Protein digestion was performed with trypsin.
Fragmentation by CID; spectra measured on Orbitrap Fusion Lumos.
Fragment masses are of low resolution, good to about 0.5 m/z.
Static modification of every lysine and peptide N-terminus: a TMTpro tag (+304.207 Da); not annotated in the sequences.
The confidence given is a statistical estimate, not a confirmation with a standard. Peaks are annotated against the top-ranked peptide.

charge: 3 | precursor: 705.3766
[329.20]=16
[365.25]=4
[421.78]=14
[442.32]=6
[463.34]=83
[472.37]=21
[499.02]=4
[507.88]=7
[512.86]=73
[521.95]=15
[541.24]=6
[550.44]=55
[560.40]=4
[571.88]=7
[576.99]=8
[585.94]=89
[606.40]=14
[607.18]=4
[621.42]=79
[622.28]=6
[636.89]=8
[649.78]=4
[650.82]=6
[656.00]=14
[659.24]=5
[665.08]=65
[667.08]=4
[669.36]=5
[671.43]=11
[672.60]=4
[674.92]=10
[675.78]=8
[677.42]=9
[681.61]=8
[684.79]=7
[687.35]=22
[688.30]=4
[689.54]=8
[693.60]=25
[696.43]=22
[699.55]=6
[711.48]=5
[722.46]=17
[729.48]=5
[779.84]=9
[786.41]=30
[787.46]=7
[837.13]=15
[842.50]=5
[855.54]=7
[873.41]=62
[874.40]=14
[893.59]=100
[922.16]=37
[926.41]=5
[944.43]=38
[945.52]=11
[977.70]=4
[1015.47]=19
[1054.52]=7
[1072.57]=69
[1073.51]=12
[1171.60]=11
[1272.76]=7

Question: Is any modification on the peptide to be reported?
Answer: No, there is none to report.

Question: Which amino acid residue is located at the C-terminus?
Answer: R (arginine).

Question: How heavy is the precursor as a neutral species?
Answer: In daltons, 2113.108, from (m/z − 1.00728) × 3.

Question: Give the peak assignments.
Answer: 329.20 [y3 +GPR], 442.32 [y4 +L], 671.43 [y6 +DN], 786.41 [y7 +D], 873.41 [y8 +S], 944.43 [y9 +A], 1015.47 [y10 +A], 1072.57 [y11 +G], 1171.60 [y12 +V], 1272.76 [y13 +T], 636.89 [y13^2+], 693.60 [y14^2+ +L], 729.48 [b4], 365.25 [b4^2+], 842.50 [b5 +L], 421.78 [b5^2+], 472.37 [b6^2+ +T], 521.95 [b7^2+ +V], 550.44 [b8^2+ +G], 585.94 [b9^2+ +A], 621.42 [b10^2+ +A], 665.08 [b11^2+ +S], 722.46 [b12^2+ +D], 779.84 [b13^2+ +D], 837.13 [b14^2+ +N], 893.59 [b15^2+ +L], 922.16 [b16^2+ +G], 926.41 [y9-18], 1054.52 [y11-18], 711.48 [b4-18], 656.00 [b11-18^2+], 672.60 [y6 13C], 787.46 [y7 13C], 874.40 [y8 13C], 945.52 [y9 13C], 1073.51 [y11 13C]

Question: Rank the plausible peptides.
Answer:
- SHSILTVGAASDDNLGPR (99%)

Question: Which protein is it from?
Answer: Something that sticks like glue, isoform A (snama, Q9XZ21), residues 903 to 920.